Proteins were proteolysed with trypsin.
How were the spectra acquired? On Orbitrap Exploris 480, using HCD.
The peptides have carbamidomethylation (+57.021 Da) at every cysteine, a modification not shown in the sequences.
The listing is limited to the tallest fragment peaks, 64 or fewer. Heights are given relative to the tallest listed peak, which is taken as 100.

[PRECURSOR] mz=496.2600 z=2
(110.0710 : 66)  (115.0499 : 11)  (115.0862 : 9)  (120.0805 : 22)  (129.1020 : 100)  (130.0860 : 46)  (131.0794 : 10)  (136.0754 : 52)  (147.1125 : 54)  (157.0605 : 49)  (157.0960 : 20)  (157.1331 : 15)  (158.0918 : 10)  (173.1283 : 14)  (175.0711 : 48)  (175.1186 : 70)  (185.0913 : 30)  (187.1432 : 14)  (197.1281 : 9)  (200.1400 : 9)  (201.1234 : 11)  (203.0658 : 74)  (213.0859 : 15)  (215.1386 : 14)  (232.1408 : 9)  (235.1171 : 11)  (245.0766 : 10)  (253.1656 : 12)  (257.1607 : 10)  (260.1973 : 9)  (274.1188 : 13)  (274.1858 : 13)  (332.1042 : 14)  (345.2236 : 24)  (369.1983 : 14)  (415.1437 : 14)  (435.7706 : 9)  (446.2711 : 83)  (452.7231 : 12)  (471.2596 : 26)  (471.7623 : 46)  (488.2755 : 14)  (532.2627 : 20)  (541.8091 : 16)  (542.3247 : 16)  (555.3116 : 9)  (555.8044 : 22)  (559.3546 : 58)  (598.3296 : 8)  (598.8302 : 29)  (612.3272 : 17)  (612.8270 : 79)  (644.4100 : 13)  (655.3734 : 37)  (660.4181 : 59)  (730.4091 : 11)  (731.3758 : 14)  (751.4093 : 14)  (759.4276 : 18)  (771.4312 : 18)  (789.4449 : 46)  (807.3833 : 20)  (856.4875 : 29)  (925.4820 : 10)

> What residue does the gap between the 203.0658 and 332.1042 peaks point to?
The spacing comes out at 129.0384. That corresponds to glutamate (E), residue mass 129.0426.

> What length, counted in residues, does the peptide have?
It contains 9 residues.

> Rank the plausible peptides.
- SDETLTAVR: 0.90

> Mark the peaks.
mz,ion
158.0918,y1-NH3
175.0711,a2
175.1186,y1
203.0658,b2
257.1607,y2-NH3
274.1858,y2
332.1042,b3
345.2236,y3
415.1437,b4-H2O
446.2711,y4
542.3247,y5-NH3
559.3546,y5
771.4312,y7-H2O
789.4449,y7

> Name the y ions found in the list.
y1, y2, y3, y4, y5 and y7.